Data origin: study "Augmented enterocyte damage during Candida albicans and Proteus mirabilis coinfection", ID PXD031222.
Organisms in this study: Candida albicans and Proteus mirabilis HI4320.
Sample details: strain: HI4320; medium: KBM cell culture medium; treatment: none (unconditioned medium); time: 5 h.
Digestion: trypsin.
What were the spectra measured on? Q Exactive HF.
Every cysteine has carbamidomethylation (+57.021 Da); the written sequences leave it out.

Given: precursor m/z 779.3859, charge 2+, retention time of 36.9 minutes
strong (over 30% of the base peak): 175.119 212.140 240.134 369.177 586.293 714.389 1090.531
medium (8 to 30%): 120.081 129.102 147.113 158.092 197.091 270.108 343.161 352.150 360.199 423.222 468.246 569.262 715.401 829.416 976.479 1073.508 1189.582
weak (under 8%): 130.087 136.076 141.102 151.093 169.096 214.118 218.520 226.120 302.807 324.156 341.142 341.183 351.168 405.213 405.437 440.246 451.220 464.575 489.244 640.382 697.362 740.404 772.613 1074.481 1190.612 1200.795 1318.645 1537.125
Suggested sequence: [+26.0157]-VNEVNFDKPENAR
Confidence: 85%
Modified residues: an acetaldehyde adduct on the N-terminus | Theoretical neutral mass: 1556.7583 Da | Explained intensity: 72% | Protein's organism: Proteus mirabilis | Precursor neutral mass: 1556.757 Da | Order not shown by the fragments: V1-N2, N11-A12
Marked peaks:
imm F: 120.081
y1-NH3: 158.092
y1: 175.119
a2: 212.140
VN internal: 214.118
b2: 240.134
a3: 341.183
NEV internal: 343.161
b3-H2O: 351.168
b3-NH3: 352.150
y3: 360.199
b3: 369.177
b4-NH3: 451.220
b4: 468.246
y4: 489.244
y5-NH3: 569.262
y5: 586.293
y6-NH3: 697.362
y6: 714.389
y7: 829.416
y8: 976.479
y9-NH3: 1073.508
y9: 1090.531
y11: 1318.645